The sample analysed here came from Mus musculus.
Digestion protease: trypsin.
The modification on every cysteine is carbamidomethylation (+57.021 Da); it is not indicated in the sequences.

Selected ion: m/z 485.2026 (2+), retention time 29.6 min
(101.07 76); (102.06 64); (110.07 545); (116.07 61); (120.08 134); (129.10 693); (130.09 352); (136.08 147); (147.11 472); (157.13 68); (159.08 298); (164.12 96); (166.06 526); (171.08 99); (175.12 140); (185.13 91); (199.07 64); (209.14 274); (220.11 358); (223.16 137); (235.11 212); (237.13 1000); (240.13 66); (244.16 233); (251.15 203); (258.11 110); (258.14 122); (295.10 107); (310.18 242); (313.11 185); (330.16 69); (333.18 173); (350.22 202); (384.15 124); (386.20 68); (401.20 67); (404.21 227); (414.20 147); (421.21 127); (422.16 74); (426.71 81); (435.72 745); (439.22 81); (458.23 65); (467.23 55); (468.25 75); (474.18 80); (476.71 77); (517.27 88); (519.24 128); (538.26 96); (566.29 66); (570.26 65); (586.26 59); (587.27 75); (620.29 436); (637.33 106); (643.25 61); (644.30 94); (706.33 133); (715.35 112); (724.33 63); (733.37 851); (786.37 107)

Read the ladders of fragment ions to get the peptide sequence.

Since the precursor at m/z 485.2026 has charge 2+, its neutral mass is 968.391 Da.

From a start of water plus a proton (19.018), the y ions read from the C-terminal end:
y1 147.11: +128.09 = K
y2 310.18: +163.07 = Y
y3 439.22: +129.04 = E
y4 586.26: +147.04 = M(+15.99)
Interval from the last y ion to the full peptide (MH+): 383.14 = an unresolved gap

b series read N-terminus first; origin at a proton (1.007):
b(n) 199.07: +198.06 = an unresolved gap
b(n) 313.11: +114.04 = N
b(n) 384.15: +71.04 = A

What the steps support is <198.06>NAM[Oxidation]EYK; they leave the rest open.

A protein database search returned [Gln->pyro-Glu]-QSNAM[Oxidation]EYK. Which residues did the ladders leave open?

The gap of 198.06 is [Gln->pyro-Glu]-QS, calculated 198.064.
Peptide mass: 968.391 Da (calculated).

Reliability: 99%
Fragment annotation:
ion	m/z
Imm-Q	101.07
Imm-E	102.06
y1-H2O+	129.10
y1-NH3+	130.09
Imm-Y	136.08
y1+	147.11
a2+	171.08
b2+	199.07
b3-H2O+	295.10
y2+	310.18
b3+	313.11
b4+	384.15
y3-H2O+	421.21
y3+	439.22
y4+	586.26